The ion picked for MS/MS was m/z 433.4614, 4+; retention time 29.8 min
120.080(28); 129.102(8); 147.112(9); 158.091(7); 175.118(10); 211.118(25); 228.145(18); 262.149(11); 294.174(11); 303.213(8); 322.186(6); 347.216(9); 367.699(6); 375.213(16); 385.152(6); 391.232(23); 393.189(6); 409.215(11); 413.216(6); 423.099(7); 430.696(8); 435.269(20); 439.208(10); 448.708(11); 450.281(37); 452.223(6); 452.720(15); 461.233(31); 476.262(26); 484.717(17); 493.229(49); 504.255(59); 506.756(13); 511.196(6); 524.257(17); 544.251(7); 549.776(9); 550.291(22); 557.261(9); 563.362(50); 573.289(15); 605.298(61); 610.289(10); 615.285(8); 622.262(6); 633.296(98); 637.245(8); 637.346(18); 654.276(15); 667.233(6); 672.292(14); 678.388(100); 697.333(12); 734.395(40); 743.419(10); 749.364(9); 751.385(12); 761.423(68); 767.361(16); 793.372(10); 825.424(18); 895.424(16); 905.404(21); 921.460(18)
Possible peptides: {"ARFEELC(cam)M(ox)DLFRK": "very strong"}
Modified residues: carbamidomethylation on C7 and oxidation on M8
Theoretical neutral mass: 1729.8280 Da
Explained intensity: 62%
Backbone bonds with an ion: 11 of 12
Order not shown by the fragments: A1-R2
Ion assignments:
120.080(28) Imm-F; 129.102(8) y1-H2O+; 147.112(9) y1+; 158.091(7) n/a; 175.118(10) n/a; 211.118(25) b2-NH3+; 228.145(18) b2+; 262.149(11) n/a; 294.174(11) n/a; 303.213(8) y2+; 322.186(6) n/a; 347.216(9) a3+; 367.699(6) n/a; 375.213(16) b3+; 385.152(6) n/a; 391.232(23) n/a; 393.189(6) n/a; 409.215(11) n/a; 413.216(6) y6++; 423.099(7) internal C(cam)M(ox)D; 430.696(8) n/a; 435.269(20) n/a; 439.208(10) n/a; 448.708(11) n/a; 450.281(37) y3+; 452.223(6) n/a; 452.720(15) n/a; 461.233(31) y7-CH4SO++; 476.262(26) a4+; 484.717(17) y7-NH3++; 493.229(49) y7++; 504.255(59) b4+; 506.756(13) n/a; 511.196(6) n/a; 524.257(17) n/a; 544.251(7) n/a; 549.776(9) y8++; 550.291(22) n/a; 557.261(9) n/a; 563.362(50) y4+; 573.289(15) n/a; 605.298(61) a5+; 610.289(10) n/a; 615.285(8) b5-H2O+; 622.262(6) n/a; 633.296(98) b5+; 637.245(8) n/a; 637.346(18) n/a; 654.276(15) n/a; 667.233(6) n/a; 672.292(14) n/a; 678.388(100) y5+; 697.333(12) n/a; 734.395(40) n/a; 743.419(10) n/a; 749.364(9) n/a; 751.385(12) n/a; 761.423(68) y6-CH4SO+; 767.361(16) n/a; 793.372(10) n/a; 825.424(18) y6+; 895.424(16) n/a; 905.404(21) n/a; 921.460(18) y7-CH4SO+

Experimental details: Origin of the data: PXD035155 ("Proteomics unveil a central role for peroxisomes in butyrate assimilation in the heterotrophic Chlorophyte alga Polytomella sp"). The sample was obtained from Polytomella sp. SAG 198.80. Conditions of this sample: strain: SAG 198.80; material: cells; medium: HAP medium with acetate (1 gC/L); time: exponential growth phase. For digestion, trypsin was used. Instrument | Q Exactive HF.